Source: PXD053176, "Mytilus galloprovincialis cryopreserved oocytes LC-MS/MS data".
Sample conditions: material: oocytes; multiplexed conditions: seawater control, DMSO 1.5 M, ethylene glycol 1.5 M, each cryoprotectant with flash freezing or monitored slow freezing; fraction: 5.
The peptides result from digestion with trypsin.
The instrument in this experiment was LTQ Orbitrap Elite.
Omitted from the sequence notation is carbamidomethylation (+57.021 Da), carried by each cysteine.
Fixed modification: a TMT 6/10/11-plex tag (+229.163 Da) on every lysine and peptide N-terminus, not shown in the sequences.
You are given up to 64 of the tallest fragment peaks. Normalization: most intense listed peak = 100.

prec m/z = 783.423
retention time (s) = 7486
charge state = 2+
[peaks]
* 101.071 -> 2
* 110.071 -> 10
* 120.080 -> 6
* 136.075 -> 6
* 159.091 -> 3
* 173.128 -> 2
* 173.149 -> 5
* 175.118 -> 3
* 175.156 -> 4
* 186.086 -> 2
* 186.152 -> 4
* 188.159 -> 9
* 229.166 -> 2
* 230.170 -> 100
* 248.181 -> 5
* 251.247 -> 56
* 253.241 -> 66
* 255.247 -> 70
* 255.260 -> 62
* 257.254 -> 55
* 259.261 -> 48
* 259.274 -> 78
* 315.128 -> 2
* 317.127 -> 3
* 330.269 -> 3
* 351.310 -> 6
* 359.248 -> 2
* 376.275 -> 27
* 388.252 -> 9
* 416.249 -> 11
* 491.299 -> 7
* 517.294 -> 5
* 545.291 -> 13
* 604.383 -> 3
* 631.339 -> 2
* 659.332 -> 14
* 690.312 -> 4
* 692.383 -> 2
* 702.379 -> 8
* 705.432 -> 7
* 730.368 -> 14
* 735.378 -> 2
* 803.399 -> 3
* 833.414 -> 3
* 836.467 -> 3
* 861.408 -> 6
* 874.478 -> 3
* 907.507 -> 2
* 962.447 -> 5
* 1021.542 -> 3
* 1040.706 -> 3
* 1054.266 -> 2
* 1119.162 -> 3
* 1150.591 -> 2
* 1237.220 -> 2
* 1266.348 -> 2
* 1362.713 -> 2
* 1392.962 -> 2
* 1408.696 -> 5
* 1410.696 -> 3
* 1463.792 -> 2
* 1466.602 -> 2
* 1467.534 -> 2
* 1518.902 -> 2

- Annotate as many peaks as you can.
  376.275  y1
491.299  y2
604.383  y3
705.432  y4
836.467  y5
907.507  y6
1021.542  y7
1150.591  y8
416.249  b1
545.291  b2
659.332  b3
730.368  b4
861.408  b5
962.447  b6
359.248  y1-NH3
388.252  a1
517.294  a2
631.339  a3
833.414  a5
159.091  Imm-W
230.170  whole tag

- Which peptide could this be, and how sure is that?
  WENAMTIDK
Confidence: 0.99

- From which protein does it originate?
  alpha-L-fucosidase (MGAL_10B023659, A0A8B6H9T5), residues 303 to 311 (other genes whose proteins hold it: 5).

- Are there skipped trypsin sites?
  No site was missed.

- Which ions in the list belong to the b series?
  b1, b2, b3, b4, b5 and b6.